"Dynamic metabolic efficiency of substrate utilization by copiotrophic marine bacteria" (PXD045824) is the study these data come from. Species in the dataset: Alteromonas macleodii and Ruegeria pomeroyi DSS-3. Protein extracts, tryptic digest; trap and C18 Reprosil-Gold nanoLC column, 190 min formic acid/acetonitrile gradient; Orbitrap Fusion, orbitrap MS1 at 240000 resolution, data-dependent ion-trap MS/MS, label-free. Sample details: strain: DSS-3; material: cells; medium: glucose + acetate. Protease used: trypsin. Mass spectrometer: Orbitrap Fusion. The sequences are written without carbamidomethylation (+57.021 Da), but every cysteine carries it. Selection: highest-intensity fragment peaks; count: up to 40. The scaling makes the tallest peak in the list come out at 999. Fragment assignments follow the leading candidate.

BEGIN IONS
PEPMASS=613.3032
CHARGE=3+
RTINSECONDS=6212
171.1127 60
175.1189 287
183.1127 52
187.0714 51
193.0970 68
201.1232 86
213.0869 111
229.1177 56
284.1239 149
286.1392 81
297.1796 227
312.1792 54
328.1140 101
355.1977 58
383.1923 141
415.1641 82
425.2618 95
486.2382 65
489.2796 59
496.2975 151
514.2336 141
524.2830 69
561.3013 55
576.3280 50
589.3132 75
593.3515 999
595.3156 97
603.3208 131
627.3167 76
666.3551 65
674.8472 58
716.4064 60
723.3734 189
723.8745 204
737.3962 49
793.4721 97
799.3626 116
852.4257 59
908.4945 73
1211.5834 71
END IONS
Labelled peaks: 171.1127: int(AV), 175.1189: y1, 183.1127: int(SL-H2O), 187.0714: int(DA), 201.1232: int(SL), 213.0869: int(PD), 284.1239: int(PDA), 286.1392: int(DAV), 297.1796: y5++, 312.1792: y2, 383.1923: int(PDAV), 415.1641: b4, 425.2618: y3, 486.2382: a5, 496.2975: y4, 514.2336: b5, 576.3280: y5-NH3, 593.3515: y5, 627.3167: b6, 793.4721: y7, 799.3626: b8, 908.4945: y8, 1211.5834: y11
Best hit: MPDAVIGDMDSLPALHR
Posterior probability: 99%
PTMs: none; Intensity explained: 70%; Organism: Ruegeria pomeroyi; Neutral mass: 1836.888 Da; Residues whose order the peaks leave open: M1-A4, G7-D8, S11-L12